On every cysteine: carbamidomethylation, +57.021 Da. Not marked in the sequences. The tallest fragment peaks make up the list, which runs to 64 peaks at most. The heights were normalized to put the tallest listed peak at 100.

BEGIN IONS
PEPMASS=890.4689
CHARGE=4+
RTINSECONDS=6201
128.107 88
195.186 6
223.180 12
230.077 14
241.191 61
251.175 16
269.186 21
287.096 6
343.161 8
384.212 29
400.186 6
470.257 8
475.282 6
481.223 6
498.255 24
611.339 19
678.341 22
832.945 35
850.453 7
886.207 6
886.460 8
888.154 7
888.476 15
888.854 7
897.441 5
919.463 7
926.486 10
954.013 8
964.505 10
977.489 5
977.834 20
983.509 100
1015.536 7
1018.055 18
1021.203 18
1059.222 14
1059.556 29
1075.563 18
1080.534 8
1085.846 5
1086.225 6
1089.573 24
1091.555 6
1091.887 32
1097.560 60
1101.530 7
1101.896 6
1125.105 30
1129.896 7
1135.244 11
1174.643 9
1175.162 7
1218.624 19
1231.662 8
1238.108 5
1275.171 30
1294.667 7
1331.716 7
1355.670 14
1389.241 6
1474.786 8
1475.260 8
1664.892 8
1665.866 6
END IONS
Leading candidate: [+42.0106]-LLDNLGNDLSNVVDKLEPVLHEGLETVDNTLK
Confidence in the match: 99%
Modified residues: acetylation on the N-terminus
Chemical formula: C155H256N40O55
Monoisotopic mass: 3557.8465 Da
Intensity explained: 85%
Protein: BPI fold-containing family A member 2 (BPIFA2, Q96DR5)
Protein positions: 21-52
Taxon: Homo sapiens
Order not fixed by the main ion series: L16-E17, P18-L20, G23-L24, E25-D28, N29-K32
Matched peaks:
475.282,y4
919.463,y8
1089.573,y10
1218.624,y11
1355.670,y12
678.341,y12(2+)
1664.892,y15
832.945,y15(2+)
954.013,y17(2+)
1018.055,y18(2+)
1075.563,y19(2+)
1125.105,y20(2+)
1174.643,y21(2+)
1231.662,y22(2+)
1275.171,y23(2+)
850.453,y23(3+)
1331.716,y24(2+)
888.154,y24(3+)
1389.241,y25(2+)
926.486,y25(3+)
964.505,y26(3+)
1474.786,y27(2+)
983.509,y27(3+)
1021.203,y28(3+)
1059.222,y29(3+)
1135.244,y31(3+)
269.186,b2
384.212,b3
498.255,b4
611.339,b5
897.441,b8
1097.560,b10
1015.536,y9-NH3
888.476,y16-H2O(2+)
251.175,b2-H2O
481.223,b4-NH3
1080.534,b10-NH3
128.107,a1
241.191,a2
470.257,a4
886.207,precursor-NH3(4+)
230.077,internal DN
287.096,internal GND
343.161,internal LDN
886.460,precursor-NH3(4+)+i
1059.556,y29(3+)+i

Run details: The sample material stems from Homo sapiens. Fragmentation type: HCD.